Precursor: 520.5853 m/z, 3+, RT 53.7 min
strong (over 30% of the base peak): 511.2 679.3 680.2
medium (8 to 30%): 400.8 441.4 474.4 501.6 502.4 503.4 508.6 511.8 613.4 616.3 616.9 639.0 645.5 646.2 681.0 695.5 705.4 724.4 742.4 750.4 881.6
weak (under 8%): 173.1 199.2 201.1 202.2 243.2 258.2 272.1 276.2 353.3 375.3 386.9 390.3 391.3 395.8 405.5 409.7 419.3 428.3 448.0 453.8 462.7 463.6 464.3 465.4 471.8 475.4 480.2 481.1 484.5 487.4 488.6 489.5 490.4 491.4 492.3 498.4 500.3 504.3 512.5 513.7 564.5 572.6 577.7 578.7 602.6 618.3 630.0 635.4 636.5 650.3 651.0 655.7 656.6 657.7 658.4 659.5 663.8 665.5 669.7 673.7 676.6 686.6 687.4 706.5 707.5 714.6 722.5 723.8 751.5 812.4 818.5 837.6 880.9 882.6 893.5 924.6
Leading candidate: NKPFMSLETDYSK 99%
Molecular formula: C69H106N16O23S
Theoretical neutral mass: 1558.7337 Da
Mass error: +0.2 ppm
Explained intensity: 10%
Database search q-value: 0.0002
From protein: 2-hydroxyacyl-CoA dehydratase (CD630_17490, Q186V7)
Protein's organism: Clostridioides difficile
Order not fixed by the main ion series: N1-K2, P3-F4, T9-K13
Fragment annotation: y6 (742.4) | y5 (613.4) | b8++ (474.4) | b6 (705.4) | b7-H2O++ (400.8) | b5 (618.3) | b6 isotope (706.5) | b7 (818.5) | b2 (243.2) | b4 (487.4)

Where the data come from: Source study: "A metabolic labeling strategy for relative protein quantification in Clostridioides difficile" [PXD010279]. The sample under study is from Clostridioides difficile 630. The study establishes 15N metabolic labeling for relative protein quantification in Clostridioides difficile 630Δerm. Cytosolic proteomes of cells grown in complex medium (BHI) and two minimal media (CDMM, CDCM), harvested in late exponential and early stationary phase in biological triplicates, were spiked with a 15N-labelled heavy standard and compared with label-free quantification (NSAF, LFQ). Conditions of this sample: strain: 630Δerm; material: cells; extract: cytosolic protein fraction; medium: brain heart infusion (BHI) complex medium; time: late exponential phase; internal standard: 15N-labelled cells grown on 15N-CDCM. Peptides were produced with trypsin as the protease. Instrument used: LTQ Orbitrap Velos. Fragmentation used: CID. Fragment masses are of low resolution, good to about 0.5 m/z.